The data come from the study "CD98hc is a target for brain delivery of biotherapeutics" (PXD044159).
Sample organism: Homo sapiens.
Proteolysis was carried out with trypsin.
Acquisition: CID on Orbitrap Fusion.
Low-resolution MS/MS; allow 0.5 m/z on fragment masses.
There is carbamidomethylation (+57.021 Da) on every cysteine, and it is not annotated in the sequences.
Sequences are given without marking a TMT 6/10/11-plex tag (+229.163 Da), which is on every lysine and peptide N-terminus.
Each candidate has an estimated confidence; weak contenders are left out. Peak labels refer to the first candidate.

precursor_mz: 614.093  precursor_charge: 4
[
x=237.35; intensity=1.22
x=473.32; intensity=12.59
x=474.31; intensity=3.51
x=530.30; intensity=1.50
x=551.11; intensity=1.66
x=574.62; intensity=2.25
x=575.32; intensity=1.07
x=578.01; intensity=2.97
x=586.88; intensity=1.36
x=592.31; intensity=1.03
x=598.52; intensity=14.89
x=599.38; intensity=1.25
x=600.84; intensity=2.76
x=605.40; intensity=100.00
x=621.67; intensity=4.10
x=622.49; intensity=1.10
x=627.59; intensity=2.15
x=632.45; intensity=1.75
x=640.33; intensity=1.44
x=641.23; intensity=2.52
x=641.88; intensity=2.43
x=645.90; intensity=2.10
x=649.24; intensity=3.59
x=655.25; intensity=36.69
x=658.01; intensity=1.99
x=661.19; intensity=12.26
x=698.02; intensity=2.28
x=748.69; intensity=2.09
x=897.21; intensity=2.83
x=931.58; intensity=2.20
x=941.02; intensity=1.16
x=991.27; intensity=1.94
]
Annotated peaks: [(605.40, "y10^2+"), (473.32, "y2"), (661.19, "y4"), (474.31, "y2 isotope"), (578.01, "b10-H2O^2+"), (897.21, "b17^2+"), (698.02, "y12^2+"), (931.58, "b18-H2O^2+")]
Leading candidate: QAAASATQTIAAAQHAASTPK
Reliability: firm, 99%
Molecular formula: C99[13C]8H179N29[15N]2O34
Monoisotopic mass: 2452.3440 Da
Bonds covered: 4 of 20
From protein: Talin-1 (TLN1, Q9Y490)
Protein positions: 923-943